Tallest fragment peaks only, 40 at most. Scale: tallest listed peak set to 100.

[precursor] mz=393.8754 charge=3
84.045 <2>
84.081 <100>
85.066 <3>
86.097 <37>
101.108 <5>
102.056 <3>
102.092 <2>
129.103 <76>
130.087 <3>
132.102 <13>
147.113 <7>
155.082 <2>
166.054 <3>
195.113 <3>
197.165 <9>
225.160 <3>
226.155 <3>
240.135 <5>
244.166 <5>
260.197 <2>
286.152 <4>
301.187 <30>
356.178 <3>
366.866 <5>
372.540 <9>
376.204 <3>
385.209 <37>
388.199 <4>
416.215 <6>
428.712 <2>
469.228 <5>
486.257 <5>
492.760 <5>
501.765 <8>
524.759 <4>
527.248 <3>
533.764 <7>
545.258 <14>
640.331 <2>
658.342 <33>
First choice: REM(ox)TKEEKL
ID confidence: highly likely
Monoisotopic mass: 1178.5965 Da
Explained intensity: 39%
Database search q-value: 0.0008
From protein: Translation initiation factor eIF2B subunit delta (EIF2B4, Q9UI10)
Position in protein: 29-37
Organism: Homo sapiens
Order taken from the database: R1-E2, M3-E7
Annotation: E-H2O immonium 84.045, K-NH3 immonium 84.081, L/I immonium 86.097, K immonium 101.108, E immonium 102.056, y(1) 132.102, y(2) 260.197, b(2) 286.152, parent-CH4SO³⁺ 372.540, parent-NH3³⁺ 388.199, b(8)²⁺ 524.759

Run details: Sampled organism(s): Homo sapiens. Sample conditions: strain: HAP1; material: cultured cells; extract: HLA class I immunopeptides (W6/32 immunoprecipitation). Proteolytic digestion was not part of the sample preparation. Spectra were recorded on Q Exactive HF using HCD fragmentation.